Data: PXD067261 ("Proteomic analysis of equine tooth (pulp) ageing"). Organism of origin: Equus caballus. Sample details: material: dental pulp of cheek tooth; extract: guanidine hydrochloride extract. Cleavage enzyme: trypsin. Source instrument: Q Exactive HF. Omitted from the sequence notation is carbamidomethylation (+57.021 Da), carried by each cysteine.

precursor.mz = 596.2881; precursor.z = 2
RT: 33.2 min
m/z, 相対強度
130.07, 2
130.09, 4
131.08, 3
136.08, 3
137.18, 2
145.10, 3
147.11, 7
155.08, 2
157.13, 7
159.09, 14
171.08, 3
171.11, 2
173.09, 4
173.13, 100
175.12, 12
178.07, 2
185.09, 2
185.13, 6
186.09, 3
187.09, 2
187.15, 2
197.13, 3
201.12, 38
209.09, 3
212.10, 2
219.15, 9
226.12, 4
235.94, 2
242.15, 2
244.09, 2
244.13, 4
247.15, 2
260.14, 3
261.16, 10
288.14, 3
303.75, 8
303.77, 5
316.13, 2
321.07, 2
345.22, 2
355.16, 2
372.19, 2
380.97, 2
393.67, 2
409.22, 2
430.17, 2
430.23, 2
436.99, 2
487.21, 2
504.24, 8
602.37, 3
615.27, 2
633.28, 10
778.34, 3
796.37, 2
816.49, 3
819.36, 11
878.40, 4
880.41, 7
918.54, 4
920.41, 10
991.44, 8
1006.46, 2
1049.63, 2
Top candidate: SLATWENENK
Conf.: almost certain
Also possible: n/a
Calculated monoisotopic mass: 1190.5568 Da
Precursor mass error: +4.1 ppm
Share of listed intensity explained: 68%
From protein: Cellular retinoic acid binding protein 1 (CRABP1, A0A3Q2H507)
Taxon: Equus caballus
Fragment ions:
mz,ion
130.09,y1-17
145.10,internal AT-28
147.11,y1
155.08,internal AT-18
157.13,internal LA-28
159.09,imm. W
173.09,internal AT
173.13,a2
185.13,internal LA
201.12,b2
244.09,internal EN
244.13,y2-17
260.14,internal TW-28
261.16,y2
288.14,internal TW
316.13,internal WE
372.19,y3-18
430.17,internal WEN
487.21,y4-17
504.24,y4
615.27,y5-18
633.28,y5
819.36,y6
920.41,y7
991.44,y8